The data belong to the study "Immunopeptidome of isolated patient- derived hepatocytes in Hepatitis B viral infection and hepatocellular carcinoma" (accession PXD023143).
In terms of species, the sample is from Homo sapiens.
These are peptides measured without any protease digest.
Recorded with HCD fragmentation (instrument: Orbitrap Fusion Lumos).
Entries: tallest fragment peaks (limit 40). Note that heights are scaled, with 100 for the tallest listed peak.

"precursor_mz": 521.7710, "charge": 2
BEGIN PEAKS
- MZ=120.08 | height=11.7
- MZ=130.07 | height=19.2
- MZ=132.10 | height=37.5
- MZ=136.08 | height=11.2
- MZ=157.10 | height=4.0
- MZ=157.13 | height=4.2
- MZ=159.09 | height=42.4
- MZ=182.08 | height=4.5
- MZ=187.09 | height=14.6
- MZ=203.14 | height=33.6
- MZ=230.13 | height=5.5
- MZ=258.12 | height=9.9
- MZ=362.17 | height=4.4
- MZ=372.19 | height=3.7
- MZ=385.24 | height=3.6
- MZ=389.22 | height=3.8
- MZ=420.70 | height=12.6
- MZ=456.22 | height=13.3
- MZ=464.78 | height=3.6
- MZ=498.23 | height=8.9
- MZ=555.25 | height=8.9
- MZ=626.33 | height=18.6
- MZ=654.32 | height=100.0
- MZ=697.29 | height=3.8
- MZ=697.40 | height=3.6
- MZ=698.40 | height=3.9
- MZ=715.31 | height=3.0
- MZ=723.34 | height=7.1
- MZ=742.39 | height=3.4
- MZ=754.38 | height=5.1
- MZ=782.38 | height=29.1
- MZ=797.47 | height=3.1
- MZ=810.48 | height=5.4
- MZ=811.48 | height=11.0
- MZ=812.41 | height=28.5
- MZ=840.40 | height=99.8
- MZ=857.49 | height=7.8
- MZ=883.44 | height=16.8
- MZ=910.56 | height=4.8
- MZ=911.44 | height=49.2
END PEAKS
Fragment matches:
- 654.32: b6
- 840.40: b7
- 911.44: b8
- 159.09: immonium W
- 132.10: y1
- 203.14: y2
- 812.41: a7
- 626.33: a6
- 883.44: a8
- 456.22: b8++
- 420.70: b7++
- 258.12: WA internal
- 555.25: b5
- 498.23: b4
- 230.13: WA-CO internal
- 157.10: GV internal
- 389.22: y3
Putative peptide: RPEDGVWAL
Match confidence: near certain, 99%
Close rivals: -
Molecular formula: C47H71N13O14 | Share of listed intensity explained: 74% | From protein: Tripartite motif-containing protein 26 (TRIM26, Q12899) | Residues: 455-463 | Species: Homo sapiens | Neutral mass: 1041.527 Da | Residues whose order the peaks leave open: R1-D4